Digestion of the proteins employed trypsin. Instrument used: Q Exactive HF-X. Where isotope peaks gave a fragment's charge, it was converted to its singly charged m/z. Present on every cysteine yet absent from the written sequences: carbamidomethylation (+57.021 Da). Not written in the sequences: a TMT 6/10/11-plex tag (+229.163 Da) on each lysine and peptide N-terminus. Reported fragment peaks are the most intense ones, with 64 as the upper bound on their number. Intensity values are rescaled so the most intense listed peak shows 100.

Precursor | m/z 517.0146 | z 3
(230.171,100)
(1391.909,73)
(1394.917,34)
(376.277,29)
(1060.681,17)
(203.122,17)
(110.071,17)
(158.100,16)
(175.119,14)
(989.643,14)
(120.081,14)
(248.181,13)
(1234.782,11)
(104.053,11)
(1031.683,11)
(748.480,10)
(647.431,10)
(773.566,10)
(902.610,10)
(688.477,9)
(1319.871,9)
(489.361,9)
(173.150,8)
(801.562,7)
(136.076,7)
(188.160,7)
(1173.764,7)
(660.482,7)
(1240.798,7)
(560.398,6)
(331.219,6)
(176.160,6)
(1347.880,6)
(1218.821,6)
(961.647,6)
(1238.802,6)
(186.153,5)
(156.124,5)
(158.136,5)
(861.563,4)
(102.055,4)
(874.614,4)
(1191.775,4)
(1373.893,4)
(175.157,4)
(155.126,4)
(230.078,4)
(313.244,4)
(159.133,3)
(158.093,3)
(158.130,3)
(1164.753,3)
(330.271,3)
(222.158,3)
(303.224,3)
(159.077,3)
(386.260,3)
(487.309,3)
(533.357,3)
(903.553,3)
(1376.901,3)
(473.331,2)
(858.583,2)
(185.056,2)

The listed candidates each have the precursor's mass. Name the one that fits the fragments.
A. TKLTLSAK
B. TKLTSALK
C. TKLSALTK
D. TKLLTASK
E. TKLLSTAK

TKLTSALK, choice B.

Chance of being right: 0.99
Fragment ions: 376.277 -> y1, 489.361 -> y2, 560.398 -> y3, 647.431 -> y4, 748.480 -> y5, 861.563 -> y6, 1218.821 -> y7, 331.219 -> b1, 688.477 -> b2, 801.562 -> b3, 902.610 -> b4, 989.643 -> b5, 1060.681 -> b6, 1173.764 -> b7, 303.224 -> a1, 660.482 -> a2, 773.566 -> a3, 874.614 -> a4, 961.647 -> a5, 230.171 -> whole tag